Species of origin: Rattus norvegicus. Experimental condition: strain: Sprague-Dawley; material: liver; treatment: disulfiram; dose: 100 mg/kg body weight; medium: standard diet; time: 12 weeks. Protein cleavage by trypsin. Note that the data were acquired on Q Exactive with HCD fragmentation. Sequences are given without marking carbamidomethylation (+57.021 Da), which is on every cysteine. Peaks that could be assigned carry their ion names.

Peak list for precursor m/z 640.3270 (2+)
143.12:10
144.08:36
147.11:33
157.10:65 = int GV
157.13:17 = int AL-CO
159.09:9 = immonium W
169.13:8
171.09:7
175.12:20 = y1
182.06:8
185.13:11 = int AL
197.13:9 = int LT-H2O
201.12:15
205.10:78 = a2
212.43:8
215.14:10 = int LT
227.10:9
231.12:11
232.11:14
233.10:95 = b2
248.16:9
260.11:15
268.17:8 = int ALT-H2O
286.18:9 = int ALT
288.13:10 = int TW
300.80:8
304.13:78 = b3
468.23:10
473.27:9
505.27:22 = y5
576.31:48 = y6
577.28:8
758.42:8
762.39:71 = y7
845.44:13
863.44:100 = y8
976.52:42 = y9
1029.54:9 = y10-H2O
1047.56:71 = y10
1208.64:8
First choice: TMALTWASSGVR [99%]
Modified residues: none
Theoretical neutral mass: 1278.6391 Da
Precursor mass error: +0.3 ppm
Explained intensity: 76%
Bonds covered: 7 of 11
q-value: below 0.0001
Protein match: Peroxisomal trans-2-enoyl-CoA reductase (Pecr, Q9WVK3)
Organism: Rattus norvegicus
Stretches of unproven order: T1-M2, S8-V11